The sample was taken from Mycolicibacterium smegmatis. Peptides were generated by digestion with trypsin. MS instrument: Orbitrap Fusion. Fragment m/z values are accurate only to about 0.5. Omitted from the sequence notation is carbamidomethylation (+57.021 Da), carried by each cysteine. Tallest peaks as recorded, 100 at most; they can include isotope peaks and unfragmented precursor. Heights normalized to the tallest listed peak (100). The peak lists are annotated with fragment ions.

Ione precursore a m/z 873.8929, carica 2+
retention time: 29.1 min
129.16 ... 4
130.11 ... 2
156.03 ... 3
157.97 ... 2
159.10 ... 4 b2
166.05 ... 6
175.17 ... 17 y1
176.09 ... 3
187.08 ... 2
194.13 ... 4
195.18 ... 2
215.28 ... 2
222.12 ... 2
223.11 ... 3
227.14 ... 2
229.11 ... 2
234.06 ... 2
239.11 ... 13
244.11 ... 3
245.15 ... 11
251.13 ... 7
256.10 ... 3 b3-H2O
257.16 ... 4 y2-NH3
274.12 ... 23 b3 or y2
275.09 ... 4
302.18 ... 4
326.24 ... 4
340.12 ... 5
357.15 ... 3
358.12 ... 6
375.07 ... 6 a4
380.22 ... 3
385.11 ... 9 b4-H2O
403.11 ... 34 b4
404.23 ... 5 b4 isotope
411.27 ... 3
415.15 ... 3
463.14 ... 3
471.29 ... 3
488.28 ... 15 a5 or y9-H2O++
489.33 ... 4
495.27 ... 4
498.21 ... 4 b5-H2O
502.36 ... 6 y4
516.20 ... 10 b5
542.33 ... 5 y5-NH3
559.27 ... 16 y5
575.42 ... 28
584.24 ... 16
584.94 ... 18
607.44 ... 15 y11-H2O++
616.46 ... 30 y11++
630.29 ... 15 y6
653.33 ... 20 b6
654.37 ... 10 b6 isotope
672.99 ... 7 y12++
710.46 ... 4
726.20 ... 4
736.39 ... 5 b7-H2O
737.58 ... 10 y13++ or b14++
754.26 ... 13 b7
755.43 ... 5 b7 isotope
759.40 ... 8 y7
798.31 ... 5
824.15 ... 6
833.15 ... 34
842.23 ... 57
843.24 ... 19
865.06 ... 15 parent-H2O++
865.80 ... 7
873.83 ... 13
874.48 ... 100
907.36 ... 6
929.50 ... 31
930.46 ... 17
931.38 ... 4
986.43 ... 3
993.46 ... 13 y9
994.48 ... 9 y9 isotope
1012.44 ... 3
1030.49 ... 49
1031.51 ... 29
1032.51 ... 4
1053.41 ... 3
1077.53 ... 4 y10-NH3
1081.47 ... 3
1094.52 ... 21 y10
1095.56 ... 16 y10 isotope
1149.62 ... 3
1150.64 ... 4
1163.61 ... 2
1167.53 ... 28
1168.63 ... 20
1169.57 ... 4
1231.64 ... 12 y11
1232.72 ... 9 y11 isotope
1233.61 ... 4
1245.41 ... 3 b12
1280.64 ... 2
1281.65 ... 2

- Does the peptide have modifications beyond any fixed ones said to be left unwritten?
  Yes. To be listed: oxidation on M9.

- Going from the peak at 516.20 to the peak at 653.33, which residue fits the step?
  The separation is 137.13, consistent with histidine (H) at residue mass 137.06.

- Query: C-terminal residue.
  That is arginine (R).

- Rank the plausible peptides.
  TGDEIHTSM(+15.99)EAGPMVR (99%)

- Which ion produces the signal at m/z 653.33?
  m/z 653.33 is b6: the first 6 residues (TGDEIH), charge 1+.

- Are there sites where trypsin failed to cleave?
  There are none.

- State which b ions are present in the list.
  b2, b4, b5, b6, b7 and b12.

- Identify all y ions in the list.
  y1, y4, y5, y6, y7, y9, y10, y11 and y12.